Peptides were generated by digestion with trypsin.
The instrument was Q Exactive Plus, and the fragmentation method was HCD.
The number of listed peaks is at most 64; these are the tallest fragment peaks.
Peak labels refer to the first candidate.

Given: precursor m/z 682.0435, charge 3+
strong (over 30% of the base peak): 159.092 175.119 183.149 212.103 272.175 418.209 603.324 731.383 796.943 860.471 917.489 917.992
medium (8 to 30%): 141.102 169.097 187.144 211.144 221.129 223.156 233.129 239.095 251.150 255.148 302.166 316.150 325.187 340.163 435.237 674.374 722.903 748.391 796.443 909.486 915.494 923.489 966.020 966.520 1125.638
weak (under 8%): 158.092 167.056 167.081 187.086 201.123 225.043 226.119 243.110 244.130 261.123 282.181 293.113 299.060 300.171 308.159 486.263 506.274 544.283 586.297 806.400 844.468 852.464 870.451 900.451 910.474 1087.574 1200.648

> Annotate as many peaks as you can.
141.102	int(AP-CO)
158.092	y1-NH3+
169.097	int(AP)
175.119	y1+
183.149	a2+
211.144	b2+
212.103	int(PN)
226.119	int(GAP)
233.129	int(PY-CO)
243.110	int(NQ)
261.123	int(PY)
282.181	int(PLA)
302.166	y5++
308.159	b3-NH3+
325.187	b3+
340.163	int(PNQ)
418.209	y3-NH3+
435.237	y3+
506.274	y4+
586.297	y5-NH3+
603.324	y5+
722.903	y13++
731.383	y7+
796.443	y14++
796.943	b15-NH3++
806.400	int(PNQFYR)
844.468	y8+
860.471	y15++
915.494	y9+
917.489	y16++
917.992	y16++ isotope
966.020	y17++
966.520	y17++ isotope
1125.638	y11+
1200.648	b10+

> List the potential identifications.
LPNQFYRPLAIGAPAPYR (confidence 0.99)

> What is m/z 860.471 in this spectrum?
m/z 860.471 corresponds to y15++, i.e. the last 15 residues (QFYRPLAIGAPAPYR), charge 2+.

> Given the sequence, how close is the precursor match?
A theoretical m/z of 682.0424 puts the error at +1.6 ppm.

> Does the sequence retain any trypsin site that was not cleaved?
No site was missed.

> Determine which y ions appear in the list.
y1, y3, y4, y5, y7, y8, y9, y11, y13, y14, y15, y16 and y17.